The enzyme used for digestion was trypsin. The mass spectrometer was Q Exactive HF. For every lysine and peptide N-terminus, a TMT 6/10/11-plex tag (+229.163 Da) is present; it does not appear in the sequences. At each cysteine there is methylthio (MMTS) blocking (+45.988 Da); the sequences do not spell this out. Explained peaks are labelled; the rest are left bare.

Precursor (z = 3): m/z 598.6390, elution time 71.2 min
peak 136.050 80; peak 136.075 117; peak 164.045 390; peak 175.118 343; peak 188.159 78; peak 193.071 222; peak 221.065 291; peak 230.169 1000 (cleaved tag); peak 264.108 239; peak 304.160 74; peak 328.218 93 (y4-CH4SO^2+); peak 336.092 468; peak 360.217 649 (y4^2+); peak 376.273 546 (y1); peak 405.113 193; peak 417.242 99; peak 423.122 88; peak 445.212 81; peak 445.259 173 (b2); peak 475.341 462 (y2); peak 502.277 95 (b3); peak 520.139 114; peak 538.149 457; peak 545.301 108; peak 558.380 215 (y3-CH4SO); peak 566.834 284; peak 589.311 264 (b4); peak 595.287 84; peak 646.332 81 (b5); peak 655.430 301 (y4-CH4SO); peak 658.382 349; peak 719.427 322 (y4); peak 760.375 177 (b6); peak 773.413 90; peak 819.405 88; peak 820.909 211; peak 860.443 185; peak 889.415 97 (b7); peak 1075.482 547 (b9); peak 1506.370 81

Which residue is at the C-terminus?
Lysine, i.e. K.

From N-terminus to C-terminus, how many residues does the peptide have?
It has 13 residues.

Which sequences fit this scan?
1. SQGSGNEADPM[Oxidation]VK - 0.99

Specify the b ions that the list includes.
b2, b3, b4, b5, b6, b7 and b9.

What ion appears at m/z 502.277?
The peak at m/z 502.277 is assigned to b3, which represents the first 3 residues (SQG), charge 1+.

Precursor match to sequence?
Using the theoretical m/z of 598.6416, one obtains an error of -4.4 ppm.

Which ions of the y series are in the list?
y1, y2 and y4.